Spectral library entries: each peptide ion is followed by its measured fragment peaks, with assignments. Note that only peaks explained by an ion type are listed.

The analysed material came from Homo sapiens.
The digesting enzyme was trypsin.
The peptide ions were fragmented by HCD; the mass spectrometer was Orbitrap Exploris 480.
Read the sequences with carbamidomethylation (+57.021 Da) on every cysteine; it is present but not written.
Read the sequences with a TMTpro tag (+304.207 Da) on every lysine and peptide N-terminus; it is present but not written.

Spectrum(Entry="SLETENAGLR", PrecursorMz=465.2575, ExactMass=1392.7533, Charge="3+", peakList=[(112.087,4,"immonium R-NH3"),(143.118,8,"internal GL-CO"),(158.092,19,"y1-NH3"),(171.112,4,"internal GL"),(175.119,44,"y1"),(186.087,9,"internal NA"),(203.102,13,"internal ET-CO"),(213.086,11,"internal ET-H2O"),(226.082,8,"internal EN-H2O"),(231.097,8,"internal ET"),(243.108,7,"internal NAG"),(244.092,3,"internal EN"),(271.176,7,"y2-NH3"),(288.202,8,"y2"),(305.214,10,"whole tag"),(328.197,12,"y3-NH3"),(345.224,32,"y3"),(364.251,12,"a1"),(392.246,100,"b1"),(399.234,6,"y4-NH3"),(416.261,32,"y4"),(477.334,21,"a2"),(487.319,12,"b2-H2O"),(505.329,68,"b2"),(513.277,17,"y5-NH3"),(530.303,59,"y5"),(606.377,12,"a3"),(634.372,49,"b3"),(641.335,10,"y6-H2O"),(642.317,8,"y6-NH3"),(659.346,22,"y6"),(717.409,14,"b4-H2O"),(735.419,10,"b4"),(743.367,5,"y7-NH3"),(760.393,22,"y7"),(864.461,4,"b5"),(871.424,3,"y8-H2O")])
Probability correct: 99%

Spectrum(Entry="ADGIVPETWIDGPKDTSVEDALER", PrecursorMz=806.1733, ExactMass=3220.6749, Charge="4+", peakList=[(159.092,40,"immonium W"),(175.119,18,"y1"),(199.108,16,"internal PE-CO"),(213.087,4,"internal ET-H2O"),(227.103,34,"internal PE"),(231.098,5,"internal ET"),(260.139,6,"internal TW-CO"),(288.134,9,"internal TW"),(305.214,11,"whole tag"),(310.140,18,"internal PET-H2O"),(328.150,26,"internal PET"),(376.251,10,"b1"),(488.283,31,"y4"),(491.278,18,"b2"),(514.229,6,"internal PETW"),(548.300,55,"b3"),(603.311,8,"y5"),(633.389,34,"a4"),(661.384,100,"b4"),(702.411,5,"internal DGPK"),(732.351,6,"y6"),(732.457,7,"a5"),(760.452,81,"b5"),(831.421,4,"y7"),(832.445,11,"y12 2+"),(860.955,40,"y13 2+"),(975.011,10,"y15 2+"),(1019.500,18,"y9"),(1068.052,4,"y16 2+"),(1069.585,6,"b8-H2O"),(1134.528,5,"y10")])
Probability correct: 99%